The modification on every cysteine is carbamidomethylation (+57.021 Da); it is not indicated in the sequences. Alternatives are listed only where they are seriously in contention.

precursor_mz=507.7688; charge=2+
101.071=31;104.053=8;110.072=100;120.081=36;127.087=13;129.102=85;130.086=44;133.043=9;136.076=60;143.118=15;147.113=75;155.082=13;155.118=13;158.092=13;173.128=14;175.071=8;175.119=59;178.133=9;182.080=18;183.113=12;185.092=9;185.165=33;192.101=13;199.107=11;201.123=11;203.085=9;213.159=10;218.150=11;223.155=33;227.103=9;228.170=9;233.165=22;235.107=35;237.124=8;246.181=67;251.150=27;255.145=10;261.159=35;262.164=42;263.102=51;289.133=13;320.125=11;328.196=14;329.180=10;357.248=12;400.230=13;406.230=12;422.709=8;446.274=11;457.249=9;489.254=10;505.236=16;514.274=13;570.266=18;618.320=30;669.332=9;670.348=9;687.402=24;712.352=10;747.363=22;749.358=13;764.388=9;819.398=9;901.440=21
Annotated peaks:
  110.07 Imm-H
  129.10 y1-H2O
  147.11 y1
  130.09 y1-NH3
  120.08 Imm-F
  223.16 a2
  101.07 Imm-Q
  251.15 b2
  747.36 y7-NH3
  570.27 b5
  328.20 y3-H2O
  201.12 y2-NH3
  218.15 y2
  320.13 int DGF
  329.18 y3-NH3
  669.33 b6
  764.39 y7
Peptide candidates:
- HLDGFVQAK, good
Chemical formula: C46H71N13O13; Monoisotopic mass: 1013.5294 Da; Precursor mass error: -6.3 ppm; Share of listed intensity explained: 39%; Protein match: Multiple RNA-binding domain-containing protein 1 (mrd-1, Q7SG09)

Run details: Material from Neurospora crassa was analysed. The sample: strain: FGSC 2489; genotype: wild type; medium: Vogel's salts, pre-grown on 2% sucrose; treatment: glucomannodextrins; dose: 2 mM; time: 2 minute. The peptides come from proteins digested with trypsin. Spectra from Q Exactive.